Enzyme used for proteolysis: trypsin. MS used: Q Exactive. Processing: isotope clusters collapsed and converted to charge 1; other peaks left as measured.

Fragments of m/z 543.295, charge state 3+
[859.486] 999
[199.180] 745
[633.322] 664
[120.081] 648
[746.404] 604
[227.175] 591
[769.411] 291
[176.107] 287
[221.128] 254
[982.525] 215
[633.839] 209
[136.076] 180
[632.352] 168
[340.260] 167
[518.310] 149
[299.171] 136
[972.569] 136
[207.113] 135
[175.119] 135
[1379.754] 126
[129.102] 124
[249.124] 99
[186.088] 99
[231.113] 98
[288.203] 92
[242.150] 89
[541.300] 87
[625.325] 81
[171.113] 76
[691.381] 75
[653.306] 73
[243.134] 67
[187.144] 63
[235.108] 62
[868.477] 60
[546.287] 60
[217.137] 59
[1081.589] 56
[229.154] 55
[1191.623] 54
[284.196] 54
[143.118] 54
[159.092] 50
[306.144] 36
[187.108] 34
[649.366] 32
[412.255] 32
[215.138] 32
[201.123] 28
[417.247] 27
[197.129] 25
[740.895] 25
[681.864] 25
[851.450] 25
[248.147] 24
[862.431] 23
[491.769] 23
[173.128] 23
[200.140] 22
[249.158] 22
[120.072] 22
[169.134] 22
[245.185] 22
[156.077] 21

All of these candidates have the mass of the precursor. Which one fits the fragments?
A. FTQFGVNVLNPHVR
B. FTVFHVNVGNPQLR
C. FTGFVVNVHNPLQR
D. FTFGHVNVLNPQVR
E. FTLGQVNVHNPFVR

Answer: E, FTLGQVNVHNPFVR.

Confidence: confident, 99%
Marked peaks: imm F at 120.081, y6 at 769.411, a2 at 221.128, y8 at 982.525, y11(2+) at 633.839, y5 at 632.352, y4 at 518.310, int(LGQ) at 299.171, y1 at 175.119, y12 at 1379.754, b2 at 249.124, b2-H2O at 231.113, y9(2+) at 541.300, y11-NH3(2+) at 625.325, y7 at 868.477, y9 at 1081.589, y12-NH3(2+) at 681.864, y7-NH3 at 851.450, y8(2+) at 491.769